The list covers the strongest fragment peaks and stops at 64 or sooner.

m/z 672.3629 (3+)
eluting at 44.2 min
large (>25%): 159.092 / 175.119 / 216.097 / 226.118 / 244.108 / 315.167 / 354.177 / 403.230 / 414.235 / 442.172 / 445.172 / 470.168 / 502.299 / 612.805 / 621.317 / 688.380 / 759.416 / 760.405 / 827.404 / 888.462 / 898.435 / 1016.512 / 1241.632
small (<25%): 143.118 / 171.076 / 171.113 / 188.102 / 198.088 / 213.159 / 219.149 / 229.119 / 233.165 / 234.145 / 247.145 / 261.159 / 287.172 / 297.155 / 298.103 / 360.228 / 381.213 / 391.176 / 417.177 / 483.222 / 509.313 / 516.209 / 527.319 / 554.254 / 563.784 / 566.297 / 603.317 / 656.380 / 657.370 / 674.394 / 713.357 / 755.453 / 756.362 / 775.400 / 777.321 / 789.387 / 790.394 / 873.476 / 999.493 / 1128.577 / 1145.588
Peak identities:
159.092	W immonium
175.119	y1
188.102	a2
198.088	b2-H2O
213.159	int. VL
216.097	b2
219.149	int. FV-CO
226.118	int. PQ
229.119	int. VE
233.165	int. LF-CO
247.145	int. FV
261.159	int. LF
287.172	a3
297.155	b3-H2O
315.167	b3
354.177	int. PQQ
360.228	int. VLF
403.230	y3
414.235	b4
483.222	int. PQQE
502.299	y4
509.313	b5-H2O
527.319	b5
554.254	int. PQQEA
563.784	y9-H2O(2+)
612.805	y10-NH3(2+)
621.317	y10(2+)
656.380	b6-H2O
674.394	b6
688.380	y5
755.453	b7-H2O
759.416	y6
888.462	y7
999.493	y8-NH3
1016.512	y8
1241.632	y10
Candidate: NTVVLFVPQQEAWVVER isolated at M+1
Conf.: 0.90
PTMs: none; Elemental formula: C93H144N24O26; Matched intensity: 65%; Cleavages seen: 13 of 16; Precursor neutral mass: 2014.067 Da (M+1 peak)

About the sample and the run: Taxon: Homo sapiens. The sample: run type: fraction series; strain: Hep3B; material: cells; health: hepatocellular carcinoma; method: Q Exactive, data-dependent LC-MS/MS; fraction: fraction 11. Fragmentation technique: HCD.